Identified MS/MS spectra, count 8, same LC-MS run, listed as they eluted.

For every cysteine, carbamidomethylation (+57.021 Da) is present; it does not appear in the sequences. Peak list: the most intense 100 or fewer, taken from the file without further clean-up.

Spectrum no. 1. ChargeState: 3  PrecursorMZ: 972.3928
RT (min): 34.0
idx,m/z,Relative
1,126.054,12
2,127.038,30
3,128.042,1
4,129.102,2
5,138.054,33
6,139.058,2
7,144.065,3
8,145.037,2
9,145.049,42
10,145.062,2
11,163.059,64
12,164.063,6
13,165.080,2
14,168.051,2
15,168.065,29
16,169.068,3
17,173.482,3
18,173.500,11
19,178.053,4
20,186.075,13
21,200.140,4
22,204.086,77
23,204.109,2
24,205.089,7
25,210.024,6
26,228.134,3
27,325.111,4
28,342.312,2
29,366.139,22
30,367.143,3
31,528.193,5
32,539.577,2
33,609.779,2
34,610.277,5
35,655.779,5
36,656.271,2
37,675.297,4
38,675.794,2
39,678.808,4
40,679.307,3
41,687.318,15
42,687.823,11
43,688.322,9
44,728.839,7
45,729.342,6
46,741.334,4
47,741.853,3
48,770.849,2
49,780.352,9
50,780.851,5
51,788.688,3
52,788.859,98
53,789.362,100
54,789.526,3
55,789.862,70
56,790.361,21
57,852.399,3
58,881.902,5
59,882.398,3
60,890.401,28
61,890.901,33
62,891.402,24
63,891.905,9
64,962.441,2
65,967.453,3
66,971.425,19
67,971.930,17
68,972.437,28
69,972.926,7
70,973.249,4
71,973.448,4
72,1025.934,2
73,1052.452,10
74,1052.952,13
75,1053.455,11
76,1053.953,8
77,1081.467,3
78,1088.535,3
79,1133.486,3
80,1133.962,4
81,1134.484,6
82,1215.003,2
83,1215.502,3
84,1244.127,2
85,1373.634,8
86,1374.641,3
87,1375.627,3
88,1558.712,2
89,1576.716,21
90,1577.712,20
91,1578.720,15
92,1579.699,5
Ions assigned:
Y1^2+i: 789.362
Y1^2: 788.859
HexNAc: 204.086
Y1^2+2i: 789.862
Y2^2+i: 890.901
HexNAc fragment: 138.054
HexNAc-2H2O: 168.065
Y2^2: 890.401
Y2^2+2i: 891.402
HexHexNAc: 366.139
Y1: 1576.716
Y1^2+3i: 790.361
Y1+i: 1577.712
Y1+2i: 1578.720
Y0^2: 687.318
Y4^2+i: 1052.952
HexNAc-H2O: 186.075
Y0^2+i: 687.823
Y4^2+2i: 1053.455
Y4^2: 1052.452
Y2^2+3i: 891.905
Y0^2+2i: 688.322
Y4^2+3i: 1053.953
Y0: 1373.634
HexNAc+i: 205.089
Hex2HexNAc: 528.193
b(5): 610.277
a(2): 200.140
Y5^2: 1133.486
b(2): 228.134
Y0+i: 1374.641
HexNAc-2H2O+i: 169.068
HexNAc fragment: 144.065
b(7): 852.399
HexHexNAc+i: 367.143
HexNAc fragment+i: 139.058
y(1)-H2O: 129.102
Proposed sequence: NIMHNELN(HexNAc2Hex7)CTK as its M+1 isotope [0.90]

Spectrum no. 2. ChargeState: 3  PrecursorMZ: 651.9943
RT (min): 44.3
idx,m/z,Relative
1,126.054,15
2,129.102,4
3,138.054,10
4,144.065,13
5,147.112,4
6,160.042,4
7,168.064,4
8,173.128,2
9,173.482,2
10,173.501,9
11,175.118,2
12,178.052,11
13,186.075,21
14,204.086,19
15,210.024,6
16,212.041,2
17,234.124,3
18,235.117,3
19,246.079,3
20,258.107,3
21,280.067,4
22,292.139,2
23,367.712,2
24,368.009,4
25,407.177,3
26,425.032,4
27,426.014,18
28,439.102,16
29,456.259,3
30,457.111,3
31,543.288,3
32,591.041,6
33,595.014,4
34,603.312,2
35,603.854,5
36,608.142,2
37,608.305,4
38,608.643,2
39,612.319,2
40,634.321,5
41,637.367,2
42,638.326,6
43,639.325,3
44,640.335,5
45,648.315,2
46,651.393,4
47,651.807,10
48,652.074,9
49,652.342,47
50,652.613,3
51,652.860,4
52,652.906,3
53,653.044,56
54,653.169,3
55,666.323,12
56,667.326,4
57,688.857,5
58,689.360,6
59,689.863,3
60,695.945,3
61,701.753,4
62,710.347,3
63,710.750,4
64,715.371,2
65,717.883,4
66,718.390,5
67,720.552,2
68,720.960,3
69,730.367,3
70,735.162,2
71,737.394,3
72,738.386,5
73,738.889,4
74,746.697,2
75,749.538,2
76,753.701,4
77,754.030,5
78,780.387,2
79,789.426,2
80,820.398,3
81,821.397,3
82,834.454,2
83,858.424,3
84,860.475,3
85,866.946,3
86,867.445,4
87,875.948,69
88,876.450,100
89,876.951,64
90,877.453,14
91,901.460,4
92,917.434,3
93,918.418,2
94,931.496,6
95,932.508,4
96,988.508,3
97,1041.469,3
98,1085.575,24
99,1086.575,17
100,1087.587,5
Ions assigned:
Y0^2+i: 876.450
Y0^2: 875.948
Y0^2+2i: 876.951
y(11): 1085.575
HexNAc-H2O: 186.075
HexNAc: 204.086
y(11)+i: 1086.575
Y0^2+3i: 877.453
HexNAc fragment: 144.065
b(7): 666.323
HexNAc fragment: 138.054
y(14)^2+i: 689.360
y(9): 931.496
a(7): 638.326
y(11)+2i: 1087.587
y(14)^2: 688.857
y(15)^2: 738.386
y(6): 640.335
y(15)^2+i: 738.889
b(7)+i: 667.326
HexNAc-2H2O: 168.064
b(9): 820.398
y(10): 988.508
y(7): 737.394
y(4): 456.259
y(5): 543.288
b(10): 917.434
b(9)+i: 821.397
a(7)+i: 639.325
b(3)-H2O: 258.107
y(14)^2+2i: 689.863
int GPH: 292.139
y(1): 175.118
y(12)-NH3^2: 603.312
b(14)^2: 648.315
y(8): 834.454
y(16)-NH3^2: 780.387
Proposed sequence: SSTVGPHPGPPPPSPSPR and O-linked sugar of composition HexNAc1 (+203.079 Da), position not fixed by the fragments [0.90]

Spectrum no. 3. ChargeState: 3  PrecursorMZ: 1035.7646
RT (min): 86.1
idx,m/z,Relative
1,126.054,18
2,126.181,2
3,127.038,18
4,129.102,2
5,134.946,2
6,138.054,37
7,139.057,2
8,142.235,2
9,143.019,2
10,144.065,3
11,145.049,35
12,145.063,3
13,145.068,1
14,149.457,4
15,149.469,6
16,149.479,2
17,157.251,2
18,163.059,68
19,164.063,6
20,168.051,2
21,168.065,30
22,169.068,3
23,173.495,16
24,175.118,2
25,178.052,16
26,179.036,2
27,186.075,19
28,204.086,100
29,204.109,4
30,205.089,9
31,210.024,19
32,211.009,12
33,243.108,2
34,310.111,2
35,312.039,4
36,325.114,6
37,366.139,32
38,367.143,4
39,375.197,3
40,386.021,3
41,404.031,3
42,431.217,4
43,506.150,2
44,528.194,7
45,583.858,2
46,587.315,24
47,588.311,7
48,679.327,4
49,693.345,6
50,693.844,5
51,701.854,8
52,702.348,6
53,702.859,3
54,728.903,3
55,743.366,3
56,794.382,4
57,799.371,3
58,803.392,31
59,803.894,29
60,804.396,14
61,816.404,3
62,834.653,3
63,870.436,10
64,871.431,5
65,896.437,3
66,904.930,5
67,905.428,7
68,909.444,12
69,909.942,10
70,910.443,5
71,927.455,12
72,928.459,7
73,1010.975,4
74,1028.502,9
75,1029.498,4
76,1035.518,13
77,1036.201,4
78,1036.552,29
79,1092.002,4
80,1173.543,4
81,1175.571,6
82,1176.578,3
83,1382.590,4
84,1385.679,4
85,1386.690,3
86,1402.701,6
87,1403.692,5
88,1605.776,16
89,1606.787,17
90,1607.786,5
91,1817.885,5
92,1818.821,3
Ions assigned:
HexNAc: 204.086
HexNAc fragment: 138.054
HexHexNAc: 366.139
Y1^2: 803.392
HexNAc-2H2O: 168.065
Y1^2+i: 803.894
y(5): 587.315
HexNAc-H2O: 186.075
Y1+i: 1606.787
Y1: 1605.776
Y1^2+2i: 804.396
y(9): 927.455
y(9)-H2O: 909.444
y(8): 870.436
y(10): 1028.502
HexNAc+i: 205.089
Y0^2: 701.854
Y2^2+i: 905.428
Hex2HexNAc: 528.194
y(9)+i: 928.459
y(11): 1175.571
Y0: 1402.701
Y1+2i: 1607.786
Y0+i: 1403.692
y(9)-H2O+i: 910.443
Y2^2: 904.930
HexHexNAc+i: 367.143
y(10)+i: 1029.498
b(8)-NH3: 799.371
y(11)+i: 1176.578
b(3): 375.197
HexNAc fragment: 144.065
HexNAc-2H2O+i: 169.068
HexNAc fragment+i: 139.057
y(1): 175.118
Proposed sequence: LN(HexNAc2Hex8)FTGPGEPDSLR [0.90]

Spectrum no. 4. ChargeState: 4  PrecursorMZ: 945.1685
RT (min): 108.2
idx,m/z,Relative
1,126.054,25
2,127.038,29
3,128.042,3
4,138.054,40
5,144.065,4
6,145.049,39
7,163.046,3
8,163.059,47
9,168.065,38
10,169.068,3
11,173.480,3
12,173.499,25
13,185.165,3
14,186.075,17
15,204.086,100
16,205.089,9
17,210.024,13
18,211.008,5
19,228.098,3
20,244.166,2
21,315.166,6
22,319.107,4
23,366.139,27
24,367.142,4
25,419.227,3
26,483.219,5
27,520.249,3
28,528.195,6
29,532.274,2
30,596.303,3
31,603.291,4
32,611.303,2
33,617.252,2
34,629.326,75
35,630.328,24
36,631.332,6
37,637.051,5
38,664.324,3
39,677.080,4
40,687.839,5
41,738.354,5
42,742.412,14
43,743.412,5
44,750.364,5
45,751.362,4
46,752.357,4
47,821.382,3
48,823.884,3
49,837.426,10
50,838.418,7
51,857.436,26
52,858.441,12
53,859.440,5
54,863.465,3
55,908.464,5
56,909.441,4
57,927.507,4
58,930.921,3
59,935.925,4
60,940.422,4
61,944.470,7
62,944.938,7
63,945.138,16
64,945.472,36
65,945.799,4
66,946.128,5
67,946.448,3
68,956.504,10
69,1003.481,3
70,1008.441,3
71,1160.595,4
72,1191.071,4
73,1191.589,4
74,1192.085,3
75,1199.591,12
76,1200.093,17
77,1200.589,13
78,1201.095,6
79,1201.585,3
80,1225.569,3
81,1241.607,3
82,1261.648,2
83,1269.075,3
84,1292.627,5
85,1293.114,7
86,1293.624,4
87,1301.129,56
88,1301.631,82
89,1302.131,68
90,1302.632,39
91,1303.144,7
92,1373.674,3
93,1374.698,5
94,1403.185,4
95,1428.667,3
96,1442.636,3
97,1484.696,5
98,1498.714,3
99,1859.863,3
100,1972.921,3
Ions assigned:
HexNAc: 204.086
Y1^2+i: 1301.631
y(5): 629.326
Y1^2+2i: 1302.131
Y1^2: 1301.129
HexNAc fragment: 138.054
Y1^2+3i: 1302.632
HexNAc-2H2O: 168.065
HexHexNAc: 366.139
y(7): 857.436
y(5)+i: 630.328
HexNAc-H2O: 186.075
Y0^2+i: 1200.093
y(6): 742.412
Y0^2+2i: 1200.589
y(7)+i: 858.441
Y0^2: 1199.591
y(8): 956.504
b(7): 837.426
HexNAc+i: 205.089
y(5)+2i: 631.332
Hex2HexNAc: 528.195
y(5)^2: 315.166
Y0^2+3i: 1201.095
b(6): 738.354
y(7)+2i: 859.440
int PQQE: 483.219
b(8): 908.464
y(6)+i: 743.412
y(10): 1160.595
HexNAc fragment: 144.065
HexHexNAc+i: 367.142
HexNAc-2H2O+i: 169.068
b(4): 520.249
y(4): 532.274
y(11): 1261.648
Proposed sequence: YRAEFAVAN(HexNAc2Hex6)DTGFVDIPQQEK as its M+1 isotope [0.90]

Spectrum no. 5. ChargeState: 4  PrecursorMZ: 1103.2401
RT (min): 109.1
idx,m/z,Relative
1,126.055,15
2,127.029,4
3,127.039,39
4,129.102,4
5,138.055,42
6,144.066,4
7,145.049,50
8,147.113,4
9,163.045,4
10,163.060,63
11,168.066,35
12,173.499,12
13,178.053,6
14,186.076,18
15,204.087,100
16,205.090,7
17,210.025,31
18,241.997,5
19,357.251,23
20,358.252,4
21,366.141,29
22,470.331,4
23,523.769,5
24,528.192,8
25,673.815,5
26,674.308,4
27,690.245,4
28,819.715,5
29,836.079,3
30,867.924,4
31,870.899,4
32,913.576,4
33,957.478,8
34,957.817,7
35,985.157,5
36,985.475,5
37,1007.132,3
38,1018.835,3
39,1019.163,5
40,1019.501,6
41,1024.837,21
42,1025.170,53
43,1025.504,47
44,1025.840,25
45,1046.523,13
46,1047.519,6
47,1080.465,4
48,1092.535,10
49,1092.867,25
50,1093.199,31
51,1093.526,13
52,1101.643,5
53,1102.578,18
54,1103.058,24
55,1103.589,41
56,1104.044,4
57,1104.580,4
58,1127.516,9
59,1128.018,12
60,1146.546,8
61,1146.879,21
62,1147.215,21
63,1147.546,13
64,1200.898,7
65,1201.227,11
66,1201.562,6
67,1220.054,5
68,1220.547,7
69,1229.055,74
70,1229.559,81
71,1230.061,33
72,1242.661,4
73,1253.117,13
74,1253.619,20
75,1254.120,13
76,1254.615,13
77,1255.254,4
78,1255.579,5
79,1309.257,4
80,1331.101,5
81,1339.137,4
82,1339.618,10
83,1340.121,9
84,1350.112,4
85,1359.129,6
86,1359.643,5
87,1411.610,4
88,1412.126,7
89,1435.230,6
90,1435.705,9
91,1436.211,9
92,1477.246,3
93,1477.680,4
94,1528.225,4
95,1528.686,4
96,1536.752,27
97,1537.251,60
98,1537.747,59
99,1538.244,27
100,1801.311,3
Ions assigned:
HexNAc: 204.087
Y1^2+i: 1537.251
Y1^2+2i: 1537.747
Y1^3+i: 1025.170
Y1^3+2i: 1025.504
HexNAc fragment: 138.055
HexNAc-2H2O: 168.066
Y2^3+2i: 1093.199
HexHexNAc: 366.141
Y1^2: 1536.752
Y1^2+3i: 1538.244
Y1^3+3i: 1025.840
Y2^3+i: 1092.867
y(3): 357.251
Y3^3+2i: 1147.215
Y1^3: 1024.837
Y3^3+i: 1146.879
HexNAc-H2O: 186.076
Y2^3+3i: 1093.526
Y3^3+3i: 1147.546
Y2^3: 1092.535
Hex2HexNAc: 528.192
Y3^3: 1146.546
HexNAc+i: 205.090
Y0^2: 1435.230
y(3)+i: 358.252
HexNAc fragment: 144.066
y(1)-H2O: 129.102
y(1): 147.113
y(4): 470.331
y(8): 913.576
Proposed sequence: FDKGPFEKN(HexNAc2Hex7)CSVQCAGMTLQTIPLK [0.90]

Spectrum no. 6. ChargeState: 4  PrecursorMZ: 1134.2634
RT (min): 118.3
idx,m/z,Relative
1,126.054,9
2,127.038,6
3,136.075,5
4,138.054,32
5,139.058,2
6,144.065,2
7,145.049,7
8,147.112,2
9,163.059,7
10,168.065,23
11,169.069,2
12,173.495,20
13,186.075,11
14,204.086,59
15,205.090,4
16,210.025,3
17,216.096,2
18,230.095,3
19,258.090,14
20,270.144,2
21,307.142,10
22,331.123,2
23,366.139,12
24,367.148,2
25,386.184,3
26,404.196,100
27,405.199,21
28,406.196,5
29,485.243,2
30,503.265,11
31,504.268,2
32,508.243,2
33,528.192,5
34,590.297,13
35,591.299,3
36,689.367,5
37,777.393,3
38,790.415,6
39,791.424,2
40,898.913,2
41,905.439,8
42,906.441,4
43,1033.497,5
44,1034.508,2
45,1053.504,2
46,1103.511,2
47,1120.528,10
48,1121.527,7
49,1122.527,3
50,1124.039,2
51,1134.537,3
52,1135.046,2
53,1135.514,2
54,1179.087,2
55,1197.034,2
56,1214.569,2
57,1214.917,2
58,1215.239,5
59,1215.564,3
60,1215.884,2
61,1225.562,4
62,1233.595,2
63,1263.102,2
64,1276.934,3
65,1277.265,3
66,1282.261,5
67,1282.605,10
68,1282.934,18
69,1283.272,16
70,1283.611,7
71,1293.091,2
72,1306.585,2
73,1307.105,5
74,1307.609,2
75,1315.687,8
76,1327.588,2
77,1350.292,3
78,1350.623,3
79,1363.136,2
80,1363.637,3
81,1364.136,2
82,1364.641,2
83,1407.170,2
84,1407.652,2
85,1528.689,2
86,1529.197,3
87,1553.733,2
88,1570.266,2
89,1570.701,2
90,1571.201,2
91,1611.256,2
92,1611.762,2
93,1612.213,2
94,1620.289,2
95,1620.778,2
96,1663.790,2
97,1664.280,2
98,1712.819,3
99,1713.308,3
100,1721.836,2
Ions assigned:
y(3): 404.196
HexNAc: 204.086
HexNAc fragment: 138.054
HexNAc-2H2O: 168.065
y(3)+i: 405.199
Y1^3+2i: 1282.934
Y1^3+3i: 1283.272
int PC: 258.090
y(5): 590.297
HexHexNAc: 366.139
y(4): 503.265
HexNAc-H2O: 186.075
Y1^3+i: 1282.605
y(2): 307.142
y(10): 1120.528
y(8): 905.439
y(10)+i: 1121.527
y(7): 790.415
y(6): 689.367
immonium Y: 136.075
Hex2HexNAc: 528.192
y(9): 1033.497
Y1^3: 1282.261
HexNAc+i: 205.090
y(8)+i: 906.441
y(10)+2i: 1122.527
y(5)+i: 591.299
int PC-CO: 230.095
y(3)-H2O: 386.184
HexNAc fragment: 144.065
y(4)+i: 504.268
b(31)-NH3^2: 1611.256
Y0^3: 1214.569
y(1): 147.112
y(9)+i: 1034.508
y(9)-H2O^2: 508.243
b(31)-NH3^2+i: 1611.762
y(7)+i: 791.424
y(10)-NH3: 1103.511
HexNAc-2H2O+i: 169.069
HexNAc fragment+i: 139.058
int SQ: 216.096
int SQD: 331.123
Proposed sequence: SSTYVKN(HexNAc2Hex3)GTSFDIHYGSGSLSGYLSQDTVSVPCK [0.90]

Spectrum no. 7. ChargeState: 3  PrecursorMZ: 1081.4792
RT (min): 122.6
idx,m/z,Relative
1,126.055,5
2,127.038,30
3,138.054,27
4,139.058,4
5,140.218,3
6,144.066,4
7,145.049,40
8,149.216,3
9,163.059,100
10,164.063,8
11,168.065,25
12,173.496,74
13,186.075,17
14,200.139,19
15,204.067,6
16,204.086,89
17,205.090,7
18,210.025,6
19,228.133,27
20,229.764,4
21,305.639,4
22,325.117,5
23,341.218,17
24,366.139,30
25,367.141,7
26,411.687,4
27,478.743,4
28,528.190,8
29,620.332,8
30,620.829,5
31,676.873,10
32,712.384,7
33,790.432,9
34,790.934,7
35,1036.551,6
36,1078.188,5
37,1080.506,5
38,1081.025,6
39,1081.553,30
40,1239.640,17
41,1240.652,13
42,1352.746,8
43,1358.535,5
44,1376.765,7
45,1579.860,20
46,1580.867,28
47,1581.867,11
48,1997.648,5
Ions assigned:
HexNAc: 204.086
HexHexNAc: 366.139
Y1+i: 1580.867
b(2): 228.133
HexNAc fragment: 138.054
HexNAc-2H2O: 168.065
Y1: 1579.860
a(2): 200.139
HexNAc-H2O: 186.075
b(3): 341.218
Y1+2i: 1581.867
Y1^2: 790.432
Hex2HexNAc: 528.190
Y1^2+i: 790.934
HexNAc+i: 205.090
HexHexNAc+i: 367.141
y(6): 712.384
Y0: 1376.765
y(9): 1036.551
HexNAc fragment+i: 139.058
HexNAc fragment: 144.066
Proposed sequence: NILPN(HexNAc2Hex9)ITTSYLK as its M+1 isotope [0.90]

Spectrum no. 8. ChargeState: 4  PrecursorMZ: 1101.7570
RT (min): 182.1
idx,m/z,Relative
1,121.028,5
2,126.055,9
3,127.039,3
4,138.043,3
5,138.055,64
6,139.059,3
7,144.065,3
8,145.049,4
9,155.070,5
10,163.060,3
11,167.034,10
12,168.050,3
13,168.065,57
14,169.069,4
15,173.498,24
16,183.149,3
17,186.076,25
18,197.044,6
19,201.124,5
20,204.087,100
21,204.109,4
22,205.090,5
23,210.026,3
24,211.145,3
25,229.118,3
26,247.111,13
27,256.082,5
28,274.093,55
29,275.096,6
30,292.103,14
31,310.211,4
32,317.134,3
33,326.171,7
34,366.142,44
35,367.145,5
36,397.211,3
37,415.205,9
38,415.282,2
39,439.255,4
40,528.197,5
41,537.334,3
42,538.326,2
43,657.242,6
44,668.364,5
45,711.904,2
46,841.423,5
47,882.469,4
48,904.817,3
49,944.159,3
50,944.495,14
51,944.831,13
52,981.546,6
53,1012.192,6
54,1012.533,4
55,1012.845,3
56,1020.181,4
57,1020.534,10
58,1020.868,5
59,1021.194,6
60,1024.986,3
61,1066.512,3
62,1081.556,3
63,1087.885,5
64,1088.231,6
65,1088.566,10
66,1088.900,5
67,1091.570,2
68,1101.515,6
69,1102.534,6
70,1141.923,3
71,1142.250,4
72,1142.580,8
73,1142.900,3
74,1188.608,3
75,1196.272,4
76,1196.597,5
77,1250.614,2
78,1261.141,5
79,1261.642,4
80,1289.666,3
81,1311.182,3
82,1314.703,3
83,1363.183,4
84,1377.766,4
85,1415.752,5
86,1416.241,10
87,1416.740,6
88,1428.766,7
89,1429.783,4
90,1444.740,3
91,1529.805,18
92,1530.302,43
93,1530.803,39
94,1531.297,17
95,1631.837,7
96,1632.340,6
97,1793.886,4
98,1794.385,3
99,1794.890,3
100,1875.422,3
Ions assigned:
HexNAc: 204.087
HexNAc fragment: 138.055
HexNAc-2H2O: 168.065
NeuAc-H2O: 274.093
HexHexNAc: 366.142
HexNAc-H2O: 186.076
NeuAc: 292.103
b(3): 326.171
HexHexNAcNeuAc: 657.242
NeuAc-H2O+i: 275.096
Y2^3: 1087.885
HexNAc+i: 205.090
HexHexNAc+i: 367.145
a(2): 201.124
Hex2HexNAc: 528.197
y(6): 668.364
b(4): 439.255
b(12): 1377.766
HexNAc-2H2O+i: 169.069
int PIV: 310.211
Y1^3: 1020.181
HexNAc fragment: 144.065
y(3): 397.211
HexNAc fragment+i: 139.059
int LP: 211.145
b(2): 229.118
int LP-CO: 183.149
b(5): 538.326
Proposed sequence: DLPIVFDVLIHDPSHFLN(HexNAc3Hex4NeuAc1)DSAISYK [0.90]

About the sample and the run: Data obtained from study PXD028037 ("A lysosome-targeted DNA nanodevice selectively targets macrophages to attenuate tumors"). This sample is of Mus musculus origin. Cells lysed in 4% sodium deoxycholate, reduced with DTT, alkylated with iodoacetamide, trypsin digested overnight, SDC removed by TFA precipitation, desalted on Oasis HLB µElution plate; LC-MS/MS on Orbitrap Fusion Lumos. Enzyme: trypsin. Mass spectrometer: Orbitrap Fusion Lumos. Fragmentation method: HCD.